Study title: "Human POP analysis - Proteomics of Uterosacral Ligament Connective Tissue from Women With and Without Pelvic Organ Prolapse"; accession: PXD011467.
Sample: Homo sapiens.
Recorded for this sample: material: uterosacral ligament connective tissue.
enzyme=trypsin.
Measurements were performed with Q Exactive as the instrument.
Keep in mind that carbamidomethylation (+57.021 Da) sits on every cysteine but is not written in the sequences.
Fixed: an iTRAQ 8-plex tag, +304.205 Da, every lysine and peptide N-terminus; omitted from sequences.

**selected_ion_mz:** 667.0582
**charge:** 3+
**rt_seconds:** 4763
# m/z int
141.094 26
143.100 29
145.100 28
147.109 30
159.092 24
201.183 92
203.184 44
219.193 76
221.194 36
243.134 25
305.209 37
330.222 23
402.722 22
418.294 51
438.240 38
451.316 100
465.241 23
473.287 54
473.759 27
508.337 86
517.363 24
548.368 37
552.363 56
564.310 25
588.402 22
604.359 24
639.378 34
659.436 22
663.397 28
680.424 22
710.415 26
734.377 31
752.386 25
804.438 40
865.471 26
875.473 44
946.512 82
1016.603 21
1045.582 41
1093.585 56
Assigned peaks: 451.316 [y(1)], 552.363 [y(2)], 680.424 [y(3)], 465.241 [b(1)], 564.310 [b(2)], 752.386 [b(4)], 865.471 [b(5)], 1093.585 [b(7)], 663.397 [y(3)-NH3], 734.377 [b(4)-H2O], 305.209 [tag ion]
Rank 1: CVSTLLDLIQTK - 0.99
Modified residues: only the fixed ones | Formula: C74[13C]14H155N21[15N]2O26S | Calculated monoisotopic mass: 1998.1645 Da | Share of listed intensity explained: 28% | Cleavages seen: 8 of 11
Apparently also in the isolation window: IGEAEAAVIEAMGK (3+, m/z 666.38): 508.337 [y(2)], 604.359 [b(3)], 639.378 [y(3)], 710.415 [y(4)], 804.438 [b(5)], 875.473 [b(6)], 946.512 [b(7)], 1045.582 [b(8)]